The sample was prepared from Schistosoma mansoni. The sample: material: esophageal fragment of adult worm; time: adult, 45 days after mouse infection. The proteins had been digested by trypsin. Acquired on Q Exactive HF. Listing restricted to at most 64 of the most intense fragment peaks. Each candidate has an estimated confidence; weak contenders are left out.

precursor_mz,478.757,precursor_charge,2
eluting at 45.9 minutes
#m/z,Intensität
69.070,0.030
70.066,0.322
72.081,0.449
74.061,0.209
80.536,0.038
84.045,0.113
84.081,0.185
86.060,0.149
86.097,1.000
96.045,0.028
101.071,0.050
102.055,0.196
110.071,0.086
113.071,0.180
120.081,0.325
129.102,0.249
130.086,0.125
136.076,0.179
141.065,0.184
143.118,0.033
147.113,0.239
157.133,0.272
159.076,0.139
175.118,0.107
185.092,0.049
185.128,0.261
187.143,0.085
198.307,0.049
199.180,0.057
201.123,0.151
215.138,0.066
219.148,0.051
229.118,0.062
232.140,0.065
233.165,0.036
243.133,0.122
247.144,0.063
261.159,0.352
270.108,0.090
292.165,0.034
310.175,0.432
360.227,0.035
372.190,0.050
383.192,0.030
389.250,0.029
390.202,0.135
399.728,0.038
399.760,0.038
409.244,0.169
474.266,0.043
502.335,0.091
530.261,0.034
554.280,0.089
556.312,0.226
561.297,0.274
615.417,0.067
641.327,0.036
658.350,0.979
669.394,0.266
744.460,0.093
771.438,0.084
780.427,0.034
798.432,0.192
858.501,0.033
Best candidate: GTELFVYK (firm)
PTMs: none; Monoisotopic mass: 955.5015 Da; Explained intensity: 60%; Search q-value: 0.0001; Protein: B41 domain-containing protein (A0A3Q0KHF0)
Fragment annotation: 86.10 immonium L/I, 72.08 immonium V, 310.18 y2, 261.16 int(LF), 120.08 immonium F, 669.39 y5, 129.10 y1-H2O, 147.11 y1, 556.31 y4, 74.06 immonium T, 102.06 immonium E, 798.43 y6, 84.08 immonium K-NH3, 141.07 b2-H2O, 136.08 immonium Y, 409.24 y3, 159.08 b2, 390.20 int(ELF), 130.09 y1-NH3, 243.13 int(EL), 84.05 immonium E-H2O, 270.11 b3-H2O, 215.14 int(EL-CO), 247.14 int(FV), 219.15 int(FV-CO), 372.19 int(ELF-H2O), 233.17 int(LF-CO), 360.23 int(LFV), 530.26 b5-H2O, 292.17 y2-H2O, 780.43 y6-H2O, 383.19 b4-H2O
Looks chimeric with: VNELITLR [z=2] - 175.12 y1, 389.25 y3, 502.34 y4, 615.42 y5, 744.46 y6, 858.50 y7